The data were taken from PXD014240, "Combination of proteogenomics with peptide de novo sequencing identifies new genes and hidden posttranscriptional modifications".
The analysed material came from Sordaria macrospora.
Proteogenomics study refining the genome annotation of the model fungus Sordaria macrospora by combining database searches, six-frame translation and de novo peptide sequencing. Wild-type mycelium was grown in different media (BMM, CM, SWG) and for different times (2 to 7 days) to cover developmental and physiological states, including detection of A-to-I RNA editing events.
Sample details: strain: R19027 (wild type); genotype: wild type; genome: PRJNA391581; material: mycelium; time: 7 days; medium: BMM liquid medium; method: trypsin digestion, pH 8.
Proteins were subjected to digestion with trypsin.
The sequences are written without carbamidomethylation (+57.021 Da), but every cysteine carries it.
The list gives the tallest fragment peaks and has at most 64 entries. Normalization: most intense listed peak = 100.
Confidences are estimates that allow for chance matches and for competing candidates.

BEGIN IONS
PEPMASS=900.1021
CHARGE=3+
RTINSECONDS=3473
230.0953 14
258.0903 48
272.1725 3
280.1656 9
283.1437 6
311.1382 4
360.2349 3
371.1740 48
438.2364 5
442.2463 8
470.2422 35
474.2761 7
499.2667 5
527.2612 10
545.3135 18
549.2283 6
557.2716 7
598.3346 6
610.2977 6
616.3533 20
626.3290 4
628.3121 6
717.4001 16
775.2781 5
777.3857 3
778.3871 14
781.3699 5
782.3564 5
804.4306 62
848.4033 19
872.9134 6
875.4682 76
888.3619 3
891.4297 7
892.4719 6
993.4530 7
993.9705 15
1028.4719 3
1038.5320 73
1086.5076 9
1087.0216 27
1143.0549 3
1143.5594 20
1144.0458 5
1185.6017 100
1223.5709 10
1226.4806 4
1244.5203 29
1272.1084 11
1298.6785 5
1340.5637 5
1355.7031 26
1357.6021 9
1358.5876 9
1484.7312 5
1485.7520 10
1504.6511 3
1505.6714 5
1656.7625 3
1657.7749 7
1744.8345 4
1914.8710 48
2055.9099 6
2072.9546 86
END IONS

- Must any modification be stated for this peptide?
  Nope.

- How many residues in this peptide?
  It contains 27 residues.

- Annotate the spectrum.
  - internal-PC-CO, 230.10
- internal-PC, 258.09
- internal-FY-CO, 283.14
- internal-FY, 311.14
- y3, 360.23
- internal-PCL, 371.17
- y9(2+), 438.24
- internal-VPCL, 470.24
- y4, 474.28
- a5, 499.27
- b5, 527.26
- y5, 545.31
- internal-PCLVS, 557.27
- a6, 598.33
- y6, 616.35
- b6, 626.33
- internal-PCLVSA, 628.31
- y7, 717.40
- y8, 804.43
- y9, 875.47
- y20(2+), 993.45
- y21-NH3(2+), 1028.47
- y10, 1038.53
- y22(2+), 1086.51
- y23(2+), 1143.05
- y11, 1185.60
- y12, 1298.68
- y13, 1355.70
- y14, 1484.73
- y19, 1914.87
- y21-NH3, 2055.91
- y21, 2072.95

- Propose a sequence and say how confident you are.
  GVPCLVSAGNSGDEGIFYASTAANGKR
Assignment confidence: secure, 99%
Could also be: none in contention

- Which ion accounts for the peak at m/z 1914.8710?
  Ion: y19. m/z: 1914.8710. Corresponds to the last 19 residues (GNSGDEGIFYASTAANGKR), charge 1+.

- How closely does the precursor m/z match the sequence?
  By calculation the m/z is 900.1012, which means an error of +1.0 ppm.

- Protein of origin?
  Minor extracellular protease vpr (SMACR_06677, A0A8S8ZWB8), residues 287 to 313.

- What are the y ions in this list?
  y3, y4, y5, y6, y7, y8, y9, y10, y11, y12, y13, y14, y19, y20, y21, y22 and y23.